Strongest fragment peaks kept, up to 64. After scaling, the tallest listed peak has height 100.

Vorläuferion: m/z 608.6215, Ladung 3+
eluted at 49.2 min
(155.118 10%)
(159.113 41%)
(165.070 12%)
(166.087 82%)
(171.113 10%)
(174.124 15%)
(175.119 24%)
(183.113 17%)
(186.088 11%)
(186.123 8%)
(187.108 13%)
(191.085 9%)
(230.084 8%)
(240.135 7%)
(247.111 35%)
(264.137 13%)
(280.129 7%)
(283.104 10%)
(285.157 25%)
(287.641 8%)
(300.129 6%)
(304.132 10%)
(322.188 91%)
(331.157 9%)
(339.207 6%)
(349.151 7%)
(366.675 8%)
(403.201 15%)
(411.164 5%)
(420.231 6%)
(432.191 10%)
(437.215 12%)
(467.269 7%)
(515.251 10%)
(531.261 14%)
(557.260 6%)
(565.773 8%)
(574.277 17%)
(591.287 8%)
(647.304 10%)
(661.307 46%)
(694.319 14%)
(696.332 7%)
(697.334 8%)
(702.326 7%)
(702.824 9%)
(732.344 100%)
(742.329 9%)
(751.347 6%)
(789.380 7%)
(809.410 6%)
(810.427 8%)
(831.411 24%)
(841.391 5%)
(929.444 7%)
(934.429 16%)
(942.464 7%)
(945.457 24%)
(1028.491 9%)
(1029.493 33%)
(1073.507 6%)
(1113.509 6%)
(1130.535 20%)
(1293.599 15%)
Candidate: VM(+15.99)K(+27.99)QYGQNVASHDFR (high)
Monoisotopic mass: 1822.8421 Da
Matched intensity: 63%
Cleavages seen: 13 of 14
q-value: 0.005
Order taken from the database: V1-M2
Labelled peaks: 171.113 internal VA | 175.119 y1 | 183.113 b2-CH4SO | 186.088 internal GQ | 247.111 b2 | 285.157 internal K(+27.99)Q | 287.641 y4^2 | 300.129 internal GQN | 304.132 internal M(+15.99)K(+27.99) | 322.188 y2 | 331.157 y5^2 | 349.151 internal QYG | 366.675 y6^2 | 403.201 b3 | 411.164 internal ASHD | 432.191 internal M(+15.99)K(+27.99)Q | 437.215 y3 | 531.261 b4 | 557.260 y10-NH3^2 | 565.773 y10^2 | 574.277 y4 | 647.304 y11^2 | 661.307 y5 | 694.319 b5 | 702.326 y12-H2O^2 | 702.824 y12-NH3^2 | 732.344 y6 | 751.347 b6 | 789.380 y13^2 | 831.411 y7 | 929.444 b8-CH4SO | 945.457 y8 | 1073.507 y9 | 1113.509 y10-NH3 | 1130.535 y10 | 1293.599 y11

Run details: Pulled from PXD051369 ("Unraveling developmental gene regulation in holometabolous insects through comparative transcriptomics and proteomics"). Organism(s): Bombyx mori. Sample conditions: material: whole animal; time: egg, freshly laid (white); stage: egg. The proteins underwent trypsin digestion. Instrument and fragmentation method: Orbitrap Exploris 480, HCD.